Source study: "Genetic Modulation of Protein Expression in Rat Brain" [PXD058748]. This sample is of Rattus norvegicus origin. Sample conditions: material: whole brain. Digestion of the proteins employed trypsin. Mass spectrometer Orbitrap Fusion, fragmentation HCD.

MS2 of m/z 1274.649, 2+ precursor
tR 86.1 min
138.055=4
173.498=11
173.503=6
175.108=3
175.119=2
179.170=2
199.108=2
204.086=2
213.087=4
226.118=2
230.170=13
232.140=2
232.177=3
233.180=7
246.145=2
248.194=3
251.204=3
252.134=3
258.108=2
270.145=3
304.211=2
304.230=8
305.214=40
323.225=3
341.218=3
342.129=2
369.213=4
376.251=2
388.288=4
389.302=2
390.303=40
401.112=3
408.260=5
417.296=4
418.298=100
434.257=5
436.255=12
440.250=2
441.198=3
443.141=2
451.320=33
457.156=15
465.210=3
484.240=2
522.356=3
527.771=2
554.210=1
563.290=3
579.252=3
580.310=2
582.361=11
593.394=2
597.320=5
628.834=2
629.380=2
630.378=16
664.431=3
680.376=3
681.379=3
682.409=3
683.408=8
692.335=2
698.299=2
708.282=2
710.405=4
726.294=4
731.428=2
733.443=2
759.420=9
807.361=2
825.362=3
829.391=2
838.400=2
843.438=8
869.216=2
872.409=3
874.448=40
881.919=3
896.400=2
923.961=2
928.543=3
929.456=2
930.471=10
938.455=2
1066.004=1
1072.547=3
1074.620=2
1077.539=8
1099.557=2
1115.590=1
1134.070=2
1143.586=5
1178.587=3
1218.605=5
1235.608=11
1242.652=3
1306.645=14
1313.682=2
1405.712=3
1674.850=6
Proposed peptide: [+304.2071]-LPDEDPTAVAGTFSC[+57.0215]TMK[+304.2071]
Probability: 99%
Modifications: a TMTpro tag on the N-terminus, carbamidomethylation on C15 and a TMTpro tag on K18
Calculated monoisotopic mass: 2547.2846 Da
Share of listed intensity explained: 66%
Bonds covered: 15 of 17
Taxon: Rattus norvegicus
Observed mass: 2547.283 Da
Order not shown by the fragments: P2-D3, P6-T7
Marked peaks: int(PT) at 199.11, int(PD) at 213.09, int(PTA-H2O) at 252.13, int(PTA) at 270.15, cleaved tag at 305.21, int(PDE) at 342.13, int(PTAV) at 369.21, a1 at 390.30, b1 at 418.30, int(PTAVA) at 440.25, y1 at 451.32, int(PDED) at 457.16, int(PDEDP) at 554.21, y2 at 582.36, b3 at 630.38, y3 at 683.41, a4 at 731.43, b4 at 759.42, y4 at 843.44, b5 at 874.45, y5 at 930.47, y17(2+) at 1066.00, b7 at 1072.55, y6 at 1077.54, a8 at 1115.59, b8 at 1143.59, y7 at 1178.59, y8 at 1235.61, b9 at 1242.65, y9 at 1306.65, b10 at 1313.68, y10 at 1405.71, y13 at 1674.85